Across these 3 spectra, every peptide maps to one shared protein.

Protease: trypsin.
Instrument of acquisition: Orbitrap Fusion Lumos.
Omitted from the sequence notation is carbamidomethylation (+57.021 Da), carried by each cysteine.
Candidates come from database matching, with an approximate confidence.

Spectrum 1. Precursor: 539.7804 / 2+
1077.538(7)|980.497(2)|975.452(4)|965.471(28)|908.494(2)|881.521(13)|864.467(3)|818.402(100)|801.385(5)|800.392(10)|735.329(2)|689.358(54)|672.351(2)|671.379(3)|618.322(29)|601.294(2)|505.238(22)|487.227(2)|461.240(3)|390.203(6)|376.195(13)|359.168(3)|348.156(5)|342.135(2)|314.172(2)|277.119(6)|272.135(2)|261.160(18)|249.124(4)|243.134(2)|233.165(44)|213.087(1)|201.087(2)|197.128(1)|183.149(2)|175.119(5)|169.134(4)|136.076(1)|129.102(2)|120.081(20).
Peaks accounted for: 175.119 = y1, 376.195 = y3, 505.238 = y4, 618.322 = y5, 689.358 = y6, 818.402 = y7, 965.471 = y8, 261.160 = b2, 390.203 = b3, 461.240 = b4, 272.135 = y2-17, 359.168 = y3-17, 487.227 = y4-18, 601.294 = y5-17, 800.392 = y7-18, 233.165 = a2, 201.087 = int EA, 243.134 = int LE, 249.124 = int FE-28, 277.119 = int FE, 314.172 = int EAL, 348.156 = int FEA, 120.081 = Imm-F
Call: LFEALESNR
Assignment confidence: 99%
Alternatives: none

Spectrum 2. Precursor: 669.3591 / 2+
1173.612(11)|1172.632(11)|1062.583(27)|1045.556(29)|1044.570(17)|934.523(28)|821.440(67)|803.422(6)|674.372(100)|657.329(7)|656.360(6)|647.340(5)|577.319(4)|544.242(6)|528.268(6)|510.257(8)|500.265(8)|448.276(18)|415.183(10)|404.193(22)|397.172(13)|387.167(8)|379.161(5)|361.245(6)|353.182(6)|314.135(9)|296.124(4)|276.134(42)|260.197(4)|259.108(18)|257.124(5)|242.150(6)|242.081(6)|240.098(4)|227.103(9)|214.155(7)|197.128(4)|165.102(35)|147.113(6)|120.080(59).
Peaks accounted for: 147.113 = y1, 260.197 = y2, 361.245 = y3, 448.276 = y4, 577.319 = y5, 674.372 = y6, 821.440 = y7, 934.523 = y8, 1062.583 = y9, 276.134 = b2, 404.193 = b3, 656.360 = y6-18, 803.422 = y7-18, 1044.570 = y9-18, 1045.556 = y9-17, 1172.632 = y10-18, 259.108 = b2-17, 387.167 = b3-17, 214.155 = int QI-28, 227.103 = int PE, 242.150 = int QI, 257.124 = int QQ, 296.124 = int PES-18, 314.135 = int PES, 415.183 = int PEST, 528.268 = int PESTI, 120.080 = Imm-F
Call: FQQIFPESTIK
Assignment confidence: 99%
Alternatives: none

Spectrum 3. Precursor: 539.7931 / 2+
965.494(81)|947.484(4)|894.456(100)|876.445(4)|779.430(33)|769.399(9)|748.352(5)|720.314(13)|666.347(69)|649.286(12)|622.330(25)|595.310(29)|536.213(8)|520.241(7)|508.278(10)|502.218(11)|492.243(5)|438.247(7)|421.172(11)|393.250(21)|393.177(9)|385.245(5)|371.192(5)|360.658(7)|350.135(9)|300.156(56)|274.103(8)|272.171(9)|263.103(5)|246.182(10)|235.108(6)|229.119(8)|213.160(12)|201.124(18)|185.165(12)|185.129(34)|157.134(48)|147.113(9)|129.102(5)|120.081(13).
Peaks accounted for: 147.113 = y1, 246.182 = y2, 393.250 = y3, 508.278 = y4, 595.310 = y5, 666.347 = y6, 779.430 = y7, 894.456 = y8, 965.494 = y9, 185.129 = b2, 300.156 = b3, 129.102 = y1-18, 876.445 = y8-18, 947.484 = y9-18, 157.134 = a2, 201.124 = int DI-28, 229.119 = int DI, 235.108 = int DF-28, 263.103 = int DF, 274.103 = int ASD, 350.135 = int SDF, 371.192 = int ADIA, 421.172 = int ASDF, 120.081 = Imm-F
Call: IADIASDFVK
Assignment confidence: 99%
Alternatives: none

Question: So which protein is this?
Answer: ABC transporter domain-containing protein (g.20062, A0A1B6F927, Cuerna arida).